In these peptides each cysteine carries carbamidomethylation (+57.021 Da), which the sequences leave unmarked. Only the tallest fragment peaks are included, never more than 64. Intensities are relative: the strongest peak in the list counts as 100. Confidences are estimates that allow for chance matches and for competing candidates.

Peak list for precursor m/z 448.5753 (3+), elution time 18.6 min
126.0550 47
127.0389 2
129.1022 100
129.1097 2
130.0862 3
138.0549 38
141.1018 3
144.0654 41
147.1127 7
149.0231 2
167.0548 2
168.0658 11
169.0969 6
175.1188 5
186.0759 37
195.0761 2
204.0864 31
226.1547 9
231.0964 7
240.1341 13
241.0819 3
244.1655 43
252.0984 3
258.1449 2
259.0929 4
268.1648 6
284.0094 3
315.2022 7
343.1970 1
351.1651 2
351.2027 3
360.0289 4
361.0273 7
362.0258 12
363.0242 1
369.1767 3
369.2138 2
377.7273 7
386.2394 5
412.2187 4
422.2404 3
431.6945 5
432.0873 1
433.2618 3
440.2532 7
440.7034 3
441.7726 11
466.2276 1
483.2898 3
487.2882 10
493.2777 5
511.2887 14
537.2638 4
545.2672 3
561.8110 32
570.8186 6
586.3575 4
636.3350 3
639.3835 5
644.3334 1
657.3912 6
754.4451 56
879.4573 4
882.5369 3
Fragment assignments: 147.1127 is y1 +K; 244.1655 is y2 +P; 315.2022 is y3 +A; 386.2394 is y4 +A; 487.2882 is y5 +T; 586.3575 is y6 +V; 657.3912 is y7 +A; 754.4451 is y8 +P; 377.7273 is y8++; 882.5369 is y9 +K; 441.7726 is y9++; 259.0929 is b2 +EE; 129.1022 is y1-H2O; 130.0862 is y1-NH3; 226.1547 is y2-H2O; 369.2138 is y4-NH3; 639.3835 is y7-H2O; 433.2618 is y9-NH3++; 241.0819 is b2-H2O; 369.1767 is b3-H2O; 466.2276 is b4-H2O; 537.2638 is b5-H2O; 636.3350 is b6-H2O; 879.4573 is b9-H2O; 231.0964 is a2; 138.0549 is oxonium HexNAc fragment; 144.0654 is oxonium HexNAc fragment; 168.0658 is oxonium HexNAc-2H2O; 186.0759 is oxonium HexNAc-H2O; 204.0864 is oxonium HexNAc; 570.8186 is Y0++; 141.1018 is internal-PA-CO; 169.0969 is internal-PA; 240.1341 is internal-AAP; 258.1449 is internal-EK; 268.1648 is internal-PAV; 343.1970 is internal-AVTA; 440.2532 is internal-PAVTA; 511.2887 is internal-PAVTAA
Assignment: EEKPAVT(+203.08)AAPK (prob. 90%)
Modifications: O-linked sugar of composition HexNAc1 on T7
Monoisotopic mass: 1342.6980 Da
Precursor mass error: +4.5 ppm
Taxon: Homo sapiens
Precursor neutral mass: 1342.704 Da
Order not fixed by the main ion series: none

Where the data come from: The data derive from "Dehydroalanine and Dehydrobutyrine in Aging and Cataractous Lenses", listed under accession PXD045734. Organism: Homo sapiens. Conditions of this sample: material: lens fiber cells; extract: urea-insoluble fraction; lens region: cortex. Proteins were cut into peptides with trypsin. Run on Q Exactive, fragmented with HCD.